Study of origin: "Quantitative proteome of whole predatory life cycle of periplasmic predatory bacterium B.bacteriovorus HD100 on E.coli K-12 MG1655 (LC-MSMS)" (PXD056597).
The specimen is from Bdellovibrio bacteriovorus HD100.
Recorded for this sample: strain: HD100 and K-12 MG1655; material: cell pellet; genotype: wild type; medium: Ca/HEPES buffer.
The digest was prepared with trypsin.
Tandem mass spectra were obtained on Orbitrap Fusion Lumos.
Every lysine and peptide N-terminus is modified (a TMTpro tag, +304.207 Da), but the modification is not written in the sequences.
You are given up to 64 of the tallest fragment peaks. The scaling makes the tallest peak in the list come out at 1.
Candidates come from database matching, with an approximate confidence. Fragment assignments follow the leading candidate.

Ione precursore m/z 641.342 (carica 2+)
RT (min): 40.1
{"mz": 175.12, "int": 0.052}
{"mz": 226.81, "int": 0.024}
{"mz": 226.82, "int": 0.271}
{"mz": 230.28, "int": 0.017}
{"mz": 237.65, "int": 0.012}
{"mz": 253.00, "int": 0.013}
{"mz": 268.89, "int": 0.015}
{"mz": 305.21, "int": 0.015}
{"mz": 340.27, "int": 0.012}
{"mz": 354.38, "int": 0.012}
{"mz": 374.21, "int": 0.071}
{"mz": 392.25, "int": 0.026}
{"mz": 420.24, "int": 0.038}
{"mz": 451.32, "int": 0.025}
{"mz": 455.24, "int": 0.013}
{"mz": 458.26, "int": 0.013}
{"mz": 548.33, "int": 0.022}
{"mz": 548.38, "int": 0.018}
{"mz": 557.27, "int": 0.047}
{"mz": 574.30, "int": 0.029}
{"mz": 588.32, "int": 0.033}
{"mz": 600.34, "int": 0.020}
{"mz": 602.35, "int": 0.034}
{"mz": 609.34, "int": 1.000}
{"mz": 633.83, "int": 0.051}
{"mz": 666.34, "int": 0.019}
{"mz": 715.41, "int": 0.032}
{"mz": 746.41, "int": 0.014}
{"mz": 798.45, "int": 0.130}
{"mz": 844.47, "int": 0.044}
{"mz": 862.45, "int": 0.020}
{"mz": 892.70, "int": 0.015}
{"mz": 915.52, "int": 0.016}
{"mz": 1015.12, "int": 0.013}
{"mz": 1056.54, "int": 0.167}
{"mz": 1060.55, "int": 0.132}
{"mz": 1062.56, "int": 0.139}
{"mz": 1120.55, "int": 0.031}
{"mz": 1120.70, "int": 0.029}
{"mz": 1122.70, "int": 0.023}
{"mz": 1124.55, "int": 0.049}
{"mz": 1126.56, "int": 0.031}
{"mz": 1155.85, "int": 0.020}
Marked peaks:
175.12,y1+
374.21,y3+
715.41,y6+
862.45,y7+
420.24,b1+
666.34,b3+
798.45,y7-CH4SO+
602.35,b3-CH4SO+
844.47,b5-CH4SO+
915.52,b6-CH4SO+
392.25,a1+
609.34,prec-CH4SO++
305.21,whole tag
Assignment: DM[Oxidation]VLEAQR, probable
Chemical formula: C47[13C]7H93N13[15N]2O18S | Calculated mass: 1280.6719 Da | Protein match: Putative response regulatory protein (Bd1347, Q6MNB3) | Precursor neutral mass: 1280.669 Da